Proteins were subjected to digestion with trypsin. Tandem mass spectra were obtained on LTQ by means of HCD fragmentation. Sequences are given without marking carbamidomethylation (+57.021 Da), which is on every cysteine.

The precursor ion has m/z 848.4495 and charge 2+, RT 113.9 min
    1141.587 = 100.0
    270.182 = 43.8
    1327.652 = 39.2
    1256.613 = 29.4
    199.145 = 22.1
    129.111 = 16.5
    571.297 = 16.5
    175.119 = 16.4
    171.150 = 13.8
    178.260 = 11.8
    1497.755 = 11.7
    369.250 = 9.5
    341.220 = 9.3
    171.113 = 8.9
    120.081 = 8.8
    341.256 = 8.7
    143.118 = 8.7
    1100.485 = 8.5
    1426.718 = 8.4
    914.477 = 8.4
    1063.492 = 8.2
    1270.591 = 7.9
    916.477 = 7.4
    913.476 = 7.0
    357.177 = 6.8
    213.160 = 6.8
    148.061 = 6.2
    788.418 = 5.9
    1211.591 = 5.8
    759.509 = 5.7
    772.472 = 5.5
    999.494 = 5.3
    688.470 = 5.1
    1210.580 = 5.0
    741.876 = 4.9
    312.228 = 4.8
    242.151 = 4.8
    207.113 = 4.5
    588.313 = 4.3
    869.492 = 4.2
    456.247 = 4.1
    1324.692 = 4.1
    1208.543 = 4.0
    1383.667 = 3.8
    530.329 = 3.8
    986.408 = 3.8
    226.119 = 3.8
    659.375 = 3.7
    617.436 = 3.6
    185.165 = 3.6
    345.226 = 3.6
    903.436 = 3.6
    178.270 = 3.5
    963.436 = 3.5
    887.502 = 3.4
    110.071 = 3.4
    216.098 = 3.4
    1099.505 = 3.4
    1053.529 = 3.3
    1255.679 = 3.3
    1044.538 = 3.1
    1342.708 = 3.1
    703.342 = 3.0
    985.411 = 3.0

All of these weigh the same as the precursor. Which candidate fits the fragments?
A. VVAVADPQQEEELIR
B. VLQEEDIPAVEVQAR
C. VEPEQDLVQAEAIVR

Option A: VVAVADPQQEEELIR. Matches among the b and y ions: 15 for A, 4 for B and 1 for C.

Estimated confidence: 99%
Fragment assignments: {"y1": 175.119, "y4": 530.329, "y5": 659.375, "y6": 788.418, "y7": 916.477, "y8": 1044.538, "y9": 1141.587, "y9²⁺": 571.297, "y10": 1256.613, "y11": 1327.652, "y12": 1426.718, "y13": 1497.755, "b2": 199.145, "b3": 270.182, "b4": 369.250, "a2": 171.150, "a4": 341.256, "internal VA-CO": 143.118, "internal VA": 171.113, "internal PQ": 226.119, "internal AVA": 242.151, "internal VAVA": 341.220, "internal AVAD": 357.177}